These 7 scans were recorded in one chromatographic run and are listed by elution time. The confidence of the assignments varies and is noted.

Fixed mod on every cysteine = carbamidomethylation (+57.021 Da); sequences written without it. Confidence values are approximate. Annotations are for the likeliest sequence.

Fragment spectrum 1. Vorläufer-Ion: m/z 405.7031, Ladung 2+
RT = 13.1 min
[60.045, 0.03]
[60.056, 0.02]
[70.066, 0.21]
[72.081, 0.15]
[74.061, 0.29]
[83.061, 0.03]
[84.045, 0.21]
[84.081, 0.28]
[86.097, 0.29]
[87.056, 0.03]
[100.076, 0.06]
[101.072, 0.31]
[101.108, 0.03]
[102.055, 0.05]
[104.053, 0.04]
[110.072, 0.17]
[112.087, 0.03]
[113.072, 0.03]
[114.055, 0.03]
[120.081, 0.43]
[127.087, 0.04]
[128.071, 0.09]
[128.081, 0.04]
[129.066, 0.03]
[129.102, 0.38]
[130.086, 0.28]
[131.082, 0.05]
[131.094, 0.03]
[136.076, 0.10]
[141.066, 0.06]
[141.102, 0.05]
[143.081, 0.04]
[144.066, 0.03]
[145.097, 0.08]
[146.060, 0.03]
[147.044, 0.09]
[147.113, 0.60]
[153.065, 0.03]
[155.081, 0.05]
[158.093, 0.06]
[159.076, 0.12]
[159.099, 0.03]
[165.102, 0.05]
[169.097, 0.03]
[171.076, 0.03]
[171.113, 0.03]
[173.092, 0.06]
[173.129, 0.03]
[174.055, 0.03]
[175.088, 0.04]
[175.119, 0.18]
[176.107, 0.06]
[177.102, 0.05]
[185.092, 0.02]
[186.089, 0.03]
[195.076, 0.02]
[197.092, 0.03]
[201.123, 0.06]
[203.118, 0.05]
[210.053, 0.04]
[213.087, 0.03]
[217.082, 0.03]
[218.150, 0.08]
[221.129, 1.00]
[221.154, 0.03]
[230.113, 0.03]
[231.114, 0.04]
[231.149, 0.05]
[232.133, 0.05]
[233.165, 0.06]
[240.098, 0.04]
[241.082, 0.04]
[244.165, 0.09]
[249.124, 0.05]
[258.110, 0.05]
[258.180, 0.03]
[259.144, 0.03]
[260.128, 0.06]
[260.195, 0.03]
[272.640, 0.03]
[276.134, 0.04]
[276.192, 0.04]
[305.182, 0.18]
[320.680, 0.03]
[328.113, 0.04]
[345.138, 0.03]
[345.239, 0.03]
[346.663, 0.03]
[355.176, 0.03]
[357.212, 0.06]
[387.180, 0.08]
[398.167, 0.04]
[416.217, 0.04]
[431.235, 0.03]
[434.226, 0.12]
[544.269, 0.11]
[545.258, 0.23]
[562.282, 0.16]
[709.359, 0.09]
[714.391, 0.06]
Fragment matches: 147.11 y1; 218.15 y2; 305.18 y3; 434.23 y4; 562.28 y5; 709.36 y6; 355.18 y6^2; 249.12 b2; 129.10 y1-18; 130.09 y1-17; 201.12 y2-17; 416.22 y4-18; 544.27 y5-18; 545.26 y5-17; 272.64 y5-18^2; 346.66 y6-17^2; 231.11 b2-18; 74.06 a1; 221.13 a2; 131.08 SA-28 internal; 141.07 SA-18 internal; 159.08 SA internal; 217.08 ES internal; 230.11 QE-28 internal; 240.10 QE-18 internal; 258.11 QE internal; 276.13 FQ internal; 60.05 imm. S; 84.05 imm. E-18; 84.08 imm. K-17; 101.07 imm. Q; 101.11 imm. K; 102.06 imm. E; 120.08 imm. F
Candidate: TFQESAK
Probability: 0.98
Backbone bonds with an ion: 6 of 6
Protein's organism: Caenorhabditis elegans

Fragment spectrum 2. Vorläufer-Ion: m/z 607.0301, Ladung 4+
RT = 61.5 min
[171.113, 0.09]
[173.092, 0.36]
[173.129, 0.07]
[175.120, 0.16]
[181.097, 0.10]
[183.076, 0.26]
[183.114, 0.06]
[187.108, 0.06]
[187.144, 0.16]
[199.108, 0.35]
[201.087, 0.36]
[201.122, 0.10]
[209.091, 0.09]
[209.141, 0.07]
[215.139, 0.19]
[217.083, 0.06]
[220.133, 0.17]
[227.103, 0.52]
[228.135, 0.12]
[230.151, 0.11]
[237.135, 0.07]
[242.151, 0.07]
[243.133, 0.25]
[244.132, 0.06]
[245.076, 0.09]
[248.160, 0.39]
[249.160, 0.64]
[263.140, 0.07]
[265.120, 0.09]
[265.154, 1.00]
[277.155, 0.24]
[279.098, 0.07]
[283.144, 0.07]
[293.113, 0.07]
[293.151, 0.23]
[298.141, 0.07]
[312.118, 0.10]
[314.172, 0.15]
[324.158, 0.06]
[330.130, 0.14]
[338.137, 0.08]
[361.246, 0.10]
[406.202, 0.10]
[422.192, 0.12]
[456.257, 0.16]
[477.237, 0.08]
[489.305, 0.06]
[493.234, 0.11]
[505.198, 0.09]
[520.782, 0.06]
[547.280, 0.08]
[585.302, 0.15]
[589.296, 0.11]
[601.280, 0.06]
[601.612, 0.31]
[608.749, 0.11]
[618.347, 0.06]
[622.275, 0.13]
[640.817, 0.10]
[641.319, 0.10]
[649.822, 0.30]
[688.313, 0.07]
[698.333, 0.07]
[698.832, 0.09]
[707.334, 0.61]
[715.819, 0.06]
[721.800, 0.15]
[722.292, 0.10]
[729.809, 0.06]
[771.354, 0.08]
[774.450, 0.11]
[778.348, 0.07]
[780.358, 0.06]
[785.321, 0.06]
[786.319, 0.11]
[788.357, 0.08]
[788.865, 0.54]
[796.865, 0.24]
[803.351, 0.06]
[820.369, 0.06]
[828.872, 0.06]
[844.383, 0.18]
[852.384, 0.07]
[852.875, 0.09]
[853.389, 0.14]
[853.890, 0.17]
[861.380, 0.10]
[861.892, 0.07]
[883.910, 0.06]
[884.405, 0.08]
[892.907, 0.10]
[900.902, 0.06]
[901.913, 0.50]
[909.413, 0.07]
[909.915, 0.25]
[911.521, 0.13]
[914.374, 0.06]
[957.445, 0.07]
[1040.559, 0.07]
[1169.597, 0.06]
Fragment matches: no assignments
Candidate: not identified

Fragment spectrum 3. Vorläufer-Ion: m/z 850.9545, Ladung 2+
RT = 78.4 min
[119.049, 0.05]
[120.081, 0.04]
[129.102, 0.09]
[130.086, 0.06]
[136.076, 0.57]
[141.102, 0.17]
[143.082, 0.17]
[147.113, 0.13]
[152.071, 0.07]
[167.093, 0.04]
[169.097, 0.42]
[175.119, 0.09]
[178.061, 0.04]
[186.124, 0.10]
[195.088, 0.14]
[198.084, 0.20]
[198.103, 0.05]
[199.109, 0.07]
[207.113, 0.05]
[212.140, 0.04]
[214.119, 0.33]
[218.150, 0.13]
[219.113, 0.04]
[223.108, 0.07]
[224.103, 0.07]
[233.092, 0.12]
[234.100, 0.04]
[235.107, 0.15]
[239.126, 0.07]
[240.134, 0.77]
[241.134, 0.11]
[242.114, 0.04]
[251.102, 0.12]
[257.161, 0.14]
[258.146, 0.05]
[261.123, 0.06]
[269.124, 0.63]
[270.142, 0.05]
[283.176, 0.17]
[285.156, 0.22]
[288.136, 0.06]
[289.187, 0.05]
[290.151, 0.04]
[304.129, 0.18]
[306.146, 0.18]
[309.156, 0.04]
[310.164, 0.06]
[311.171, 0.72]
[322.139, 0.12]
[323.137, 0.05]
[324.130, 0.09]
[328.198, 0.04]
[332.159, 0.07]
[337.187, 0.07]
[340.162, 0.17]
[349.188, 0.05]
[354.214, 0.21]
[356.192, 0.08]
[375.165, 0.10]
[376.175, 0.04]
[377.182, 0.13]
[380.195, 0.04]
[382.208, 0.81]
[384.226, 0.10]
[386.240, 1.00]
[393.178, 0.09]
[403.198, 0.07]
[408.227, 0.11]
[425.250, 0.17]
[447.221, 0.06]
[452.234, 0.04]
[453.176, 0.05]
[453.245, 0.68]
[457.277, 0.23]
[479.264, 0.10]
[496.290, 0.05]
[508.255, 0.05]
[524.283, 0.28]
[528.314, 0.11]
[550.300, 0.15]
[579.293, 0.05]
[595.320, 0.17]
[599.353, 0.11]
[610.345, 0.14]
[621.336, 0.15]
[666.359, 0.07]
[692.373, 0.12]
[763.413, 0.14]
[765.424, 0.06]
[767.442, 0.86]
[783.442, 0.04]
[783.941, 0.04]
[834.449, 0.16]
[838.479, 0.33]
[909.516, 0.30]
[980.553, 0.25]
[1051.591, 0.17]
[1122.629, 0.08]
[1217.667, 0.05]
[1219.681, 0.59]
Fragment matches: no assignments
Candidate: unassigned

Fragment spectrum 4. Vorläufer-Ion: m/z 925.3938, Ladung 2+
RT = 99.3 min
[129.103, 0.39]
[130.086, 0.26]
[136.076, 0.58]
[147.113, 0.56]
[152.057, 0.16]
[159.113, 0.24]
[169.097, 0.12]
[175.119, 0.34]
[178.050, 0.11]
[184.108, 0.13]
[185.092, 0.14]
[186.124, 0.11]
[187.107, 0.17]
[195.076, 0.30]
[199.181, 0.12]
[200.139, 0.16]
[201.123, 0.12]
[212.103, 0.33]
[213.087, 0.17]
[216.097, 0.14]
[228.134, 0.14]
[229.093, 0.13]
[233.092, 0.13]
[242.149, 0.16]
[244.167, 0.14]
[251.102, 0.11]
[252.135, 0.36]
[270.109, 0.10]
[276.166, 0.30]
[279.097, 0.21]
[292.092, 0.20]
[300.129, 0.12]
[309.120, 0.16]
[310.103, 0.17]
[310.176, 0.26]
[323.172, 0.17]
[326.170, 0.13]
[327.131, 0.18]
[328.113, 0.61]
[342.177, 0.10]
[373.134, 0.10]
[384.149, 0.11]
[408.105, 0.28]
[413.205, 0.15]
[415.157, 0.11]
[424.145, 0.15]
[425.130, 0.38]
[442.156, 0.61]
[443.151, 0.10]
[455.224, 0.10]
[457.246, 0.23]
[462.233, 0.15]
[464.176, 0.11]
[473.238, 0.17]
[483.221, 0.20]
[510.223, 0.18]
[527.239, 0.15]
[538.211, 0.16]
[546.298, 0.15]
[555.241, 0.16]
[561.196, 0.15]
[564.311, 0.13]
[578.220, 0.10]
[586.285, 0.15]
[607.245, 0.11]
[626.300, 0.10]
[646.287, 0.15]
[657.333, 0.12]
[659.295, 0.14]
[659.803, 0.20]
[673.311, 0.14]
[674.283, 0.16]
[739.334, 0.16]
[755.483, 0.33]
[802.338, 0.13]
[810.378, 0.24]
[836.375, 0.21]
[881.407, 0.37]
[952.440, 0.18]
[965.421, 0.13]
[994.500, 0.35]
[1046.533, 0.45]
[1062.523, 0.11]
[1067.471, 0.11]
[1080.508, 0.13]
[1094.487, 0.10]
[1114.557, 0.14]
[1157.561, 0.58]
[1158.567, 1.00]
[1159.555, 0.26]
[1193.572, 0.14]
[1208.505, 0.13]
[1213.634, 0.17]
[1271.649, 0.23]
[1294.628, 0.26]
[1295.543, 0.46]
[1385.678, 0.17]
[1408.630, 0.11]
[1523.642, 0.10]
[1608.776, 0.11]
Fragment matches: no assignments
Candidate: none found

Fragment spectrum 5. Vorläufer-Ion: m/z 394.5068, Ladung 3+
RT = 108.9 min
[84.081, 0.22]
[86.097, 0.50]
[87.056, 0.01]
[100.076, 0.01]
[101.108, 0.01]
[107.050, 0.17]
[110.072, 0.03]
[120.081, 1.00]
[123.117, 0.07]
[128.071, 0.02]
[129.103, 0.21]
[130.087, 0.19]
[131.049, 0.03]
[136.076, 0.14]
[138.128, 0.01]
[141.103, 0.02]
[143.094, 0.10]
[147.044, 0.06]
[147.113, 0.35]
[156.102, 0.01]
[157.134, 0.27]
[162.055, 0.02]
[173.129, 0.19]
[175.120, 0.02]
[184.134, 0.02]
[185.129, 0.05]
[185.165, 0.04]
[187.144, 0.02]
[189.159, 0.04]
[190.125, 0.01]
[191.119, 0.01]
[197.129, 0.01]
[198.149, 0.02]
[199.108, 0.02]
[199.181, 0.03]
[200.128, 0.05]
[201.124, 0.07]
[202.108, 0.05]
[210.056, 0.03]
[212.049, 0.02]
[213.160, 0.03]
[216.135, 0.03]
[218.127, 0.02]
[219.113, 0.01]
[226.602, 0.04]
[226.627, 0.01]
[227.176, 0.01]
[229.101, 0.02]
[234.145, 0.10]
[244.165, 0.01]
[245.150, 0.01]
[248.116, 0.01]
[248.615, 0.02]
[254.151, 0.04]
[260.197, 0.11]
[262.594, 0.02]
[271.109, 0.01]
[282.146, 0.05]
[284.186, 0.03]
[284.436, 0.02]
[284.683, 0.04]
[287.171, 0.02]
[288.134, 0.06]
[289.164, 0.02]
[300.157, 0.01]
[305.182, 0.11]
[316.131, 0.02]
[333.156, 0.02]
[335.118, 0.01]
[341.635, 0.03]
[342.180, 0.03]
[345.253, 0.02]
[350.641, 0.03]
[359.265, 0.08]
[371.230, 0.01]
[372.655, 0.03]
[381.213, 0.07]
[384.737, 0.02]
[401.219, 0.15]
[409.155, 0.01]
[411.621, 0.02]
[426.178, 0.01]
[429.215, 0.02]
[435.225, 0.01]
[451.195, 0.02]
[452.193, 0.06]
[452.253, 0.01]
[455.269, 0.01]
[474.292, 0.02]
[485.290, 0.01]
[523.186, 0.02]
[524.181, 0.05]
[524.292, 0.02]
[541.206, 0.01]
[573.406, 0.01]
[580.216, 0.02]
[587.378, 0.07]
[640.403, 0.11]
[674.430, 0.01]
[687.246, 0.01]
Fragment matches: no assignments
Candidate: not identified

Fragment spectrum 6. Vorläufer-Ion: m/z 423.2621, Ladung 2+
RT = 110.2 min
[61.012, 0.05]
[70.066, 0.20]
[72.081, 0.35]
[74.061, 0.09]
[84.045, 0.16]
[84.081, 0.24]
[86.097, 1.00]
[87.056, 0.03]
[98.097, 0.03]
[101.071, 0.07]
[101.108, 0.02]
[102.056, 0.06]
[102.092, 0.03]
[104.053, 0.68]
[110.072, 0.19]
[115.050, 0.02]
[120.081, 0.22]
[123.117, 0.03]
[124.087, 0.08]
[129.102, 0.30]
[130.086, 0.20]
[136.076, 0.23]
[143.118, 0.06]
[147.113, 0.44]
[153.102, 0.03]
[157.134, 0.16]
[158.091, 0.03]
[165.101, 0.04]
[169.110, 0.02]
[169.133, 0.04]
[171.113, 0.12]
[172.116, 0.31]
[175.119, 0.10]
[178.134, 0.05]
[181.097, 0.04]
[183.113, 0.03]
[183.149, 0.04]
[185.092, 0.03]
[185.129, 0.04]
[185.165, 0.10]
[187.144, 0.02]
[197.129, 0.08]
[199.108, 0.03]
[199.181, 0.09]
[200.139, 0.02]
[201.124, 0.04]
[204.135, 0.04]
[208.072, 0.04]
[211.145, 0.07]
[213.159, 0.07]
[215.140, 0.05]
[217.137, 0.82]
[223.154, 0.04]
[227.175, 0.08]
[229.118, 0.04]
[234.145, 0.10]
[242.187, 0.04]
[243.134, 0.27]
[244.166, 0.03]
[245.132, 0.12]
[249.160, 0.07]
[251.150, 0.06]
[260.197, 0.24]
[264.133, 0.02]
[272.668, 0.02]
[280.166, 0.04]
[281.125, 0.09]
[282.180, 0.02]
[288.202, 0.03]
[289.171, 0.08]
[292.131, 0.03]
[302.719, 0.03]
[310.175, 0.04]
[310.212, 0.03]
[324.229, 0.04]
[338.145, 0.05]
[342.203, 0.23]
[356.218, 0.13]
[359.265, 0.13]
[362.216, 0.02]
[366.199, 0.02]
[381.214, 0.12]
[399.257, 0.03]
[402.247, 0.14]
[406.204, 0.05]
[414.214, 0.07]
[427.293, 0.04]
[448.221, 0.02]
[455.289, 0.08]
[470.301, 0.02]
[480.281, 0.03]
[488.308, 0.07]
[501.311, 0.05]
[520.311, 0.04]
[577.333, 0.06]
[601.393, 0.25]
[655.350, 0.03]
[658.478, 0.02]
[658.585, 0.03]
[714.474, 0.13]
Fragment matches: 147.11 y1; 260.20 y2; 359.27 y3; 488.31 y4; 601.39 y5; 714.47 y6; 245.13 b2; 129.10 y1-18; 130.09 y1-17; 242.19 y2-18; 470.30 y4-18; 217.14 a2; 185.17 VL-28 internal; 199.18 LL-28 internal; 201.12 EV-28 internal; 213.16 VL internal; 215.14 LE-28 internal; 227.18 LL internal; 229.12 EV internal; 243.13 LE internal; 342.20 LEV internal; 356.22 LLE internal; 455.29 LLEV internal; 72.08 imm. V; 84.05 imm. E-18; 84.08 imm. K-17; 86.10 imm. L/I; 101.11 imm. K; 102.06 imm. E; 104.05 imm. M
Candidate: MLLEVLK
Probability: 0.95
Backbone bonds with an ion: 6 of 6
Protein's organism: Caenorhabditis elegans

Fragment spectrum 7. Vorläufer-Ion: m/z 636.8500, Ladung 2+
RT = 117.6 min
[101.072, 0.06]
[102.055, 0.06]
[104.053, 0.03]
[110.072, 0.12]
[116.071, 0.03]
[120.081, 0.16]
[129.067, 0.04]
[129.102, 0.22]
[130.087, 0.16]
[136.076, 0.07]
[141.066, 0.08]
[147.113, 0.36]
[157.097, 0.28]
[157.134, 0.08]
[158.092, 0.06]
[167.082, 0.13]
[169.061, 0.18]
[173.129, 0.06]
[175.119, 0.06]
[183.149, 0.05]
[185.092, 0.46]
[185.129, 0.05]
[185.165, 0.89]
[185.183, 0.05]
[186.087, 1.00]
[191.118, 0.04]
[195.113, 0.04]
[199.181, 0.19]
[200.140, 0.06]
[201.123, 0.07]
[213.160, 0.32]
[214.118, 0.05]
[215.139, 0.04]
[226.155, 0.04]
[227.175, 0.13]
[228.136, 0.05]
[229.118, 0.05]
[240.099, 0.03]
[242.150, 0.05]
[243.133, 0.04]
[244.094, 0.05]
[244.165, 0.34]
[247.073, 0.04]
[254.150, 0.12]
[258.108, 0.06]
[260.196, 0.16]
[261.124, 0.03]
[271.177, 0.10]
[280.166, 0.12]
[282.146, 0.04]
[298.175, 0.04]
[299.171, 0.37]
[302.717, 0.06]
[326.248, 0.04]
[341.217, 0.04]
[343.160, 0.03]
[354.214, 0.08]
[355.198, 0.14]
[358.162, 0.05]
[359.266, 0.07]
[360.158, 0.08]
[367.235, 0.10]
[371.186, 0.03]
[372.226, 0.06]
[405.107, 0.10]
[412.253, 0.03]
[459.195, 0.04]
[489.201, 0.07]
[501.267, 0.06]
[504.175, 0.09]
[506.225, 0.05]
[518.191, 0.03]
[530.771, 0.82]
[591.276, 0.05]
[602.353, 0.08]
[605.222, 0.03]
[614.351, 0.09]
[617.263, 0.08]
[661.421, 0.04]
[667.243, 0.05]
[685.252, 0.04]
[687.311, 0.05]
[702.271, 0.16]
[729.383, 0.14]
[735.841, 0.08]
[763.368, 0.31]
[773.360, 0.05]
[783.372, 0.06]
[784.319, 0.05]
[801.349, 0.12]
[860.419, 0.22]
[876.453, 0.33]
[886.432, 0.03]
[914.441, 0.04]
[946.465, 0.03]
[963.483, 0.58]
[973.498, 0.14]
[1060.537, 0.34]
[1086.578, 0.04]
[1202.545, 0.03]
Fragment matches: no assignments
Candidate: unknown

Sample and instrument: Species in the dataset: Caenorhabditis elegans and Homo sapiens. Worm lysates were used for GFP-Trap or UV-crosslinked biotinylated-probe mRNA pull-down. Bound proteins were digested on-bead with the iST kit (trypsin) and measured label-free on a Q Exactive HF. Proteins were proteolysed with trypsin. Acquisition: HCD on Q Exactive HF.